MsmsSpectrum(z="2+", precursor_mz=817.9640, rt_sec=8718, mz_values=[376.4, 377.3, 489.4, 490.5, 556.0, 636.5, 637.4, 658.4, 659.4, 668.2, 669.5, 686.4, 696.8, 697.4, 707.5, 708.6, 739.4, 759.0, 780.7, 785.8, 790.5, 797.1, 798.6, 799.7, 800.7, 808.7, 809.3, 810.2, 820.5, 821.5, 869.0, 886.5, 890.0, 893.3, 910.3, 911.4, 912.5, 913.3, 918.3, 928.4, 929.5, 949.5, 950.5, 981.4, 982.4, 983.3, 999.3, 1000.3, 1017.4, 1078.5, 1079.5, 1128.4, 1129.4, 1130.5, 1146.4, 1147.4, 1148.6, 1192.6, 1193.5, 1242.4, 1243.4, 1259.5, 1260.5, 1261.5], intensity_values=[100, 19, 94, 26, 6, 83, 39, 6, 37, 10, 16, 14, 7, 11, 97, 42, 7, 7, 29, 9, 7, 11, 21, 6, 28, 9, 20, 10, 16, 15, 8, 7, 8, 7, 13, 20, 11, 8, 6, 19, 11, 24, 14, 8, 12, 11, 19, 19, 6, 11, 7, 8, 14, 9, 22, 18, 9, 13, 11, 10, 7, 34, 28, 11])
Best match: IESLNEEIAFLK[+229.1629] (confidence 99%)
Modified residues: a TMT 6/10/11-plex tag on K12 | Calculated mass: 1633.9130 Da | Error: +0.3 ppm | Cleavages seen: 9 of 11 | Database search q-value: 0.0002 | Measured neutral mass: 1633.913 Da
Peak assignments:
- y1, 376.4
- y1 iso1, 377.3
- y2, 489.4
- y2 iso1, 490.5
- y3, 636.5
- y3 iso1, 637.4
- a6, 658.4
- b6-H2O, 668.2
- b6, 686.4
- y10²⁺, 696.8
- y4, 707.5
- y4 iso1, 708.6
- y5, 820.5
- b8-H2O, 910.3
- b8-NH3, 911.4
- b8-NH3 iso1, 912.5
- b8, 928.4
- b8 iso1, 929.5
- y6, 949.5
- y6 iso1, 950.5
- b9-H2O, 981.4
- b9-NH3, 982.4
- b9, 999.3
- y7, 1078.5
- y7 iso1, 1079.5
- b10-H2O, 1128.4
- b10, 1146.4
- b10 iso1, 1147.4
- y8, 1192.6
- y8 iso1, 1193.5
- b11, 1259.5
- b11 iso1, 1260.5

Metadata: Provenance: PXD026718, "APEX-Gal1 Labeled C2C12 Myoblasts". This one is from Mus musculus. The sample: strain: C2C12; material: myoblast cells; treatment: APEX-galectin-1 proximity labeling; extract: streptavidin enrichment of biotinylated proteins. Cleaved with trypsin. Instrument: Orbitrap Fusion, CID. Fragment m/z values are accurate only to about 0.5.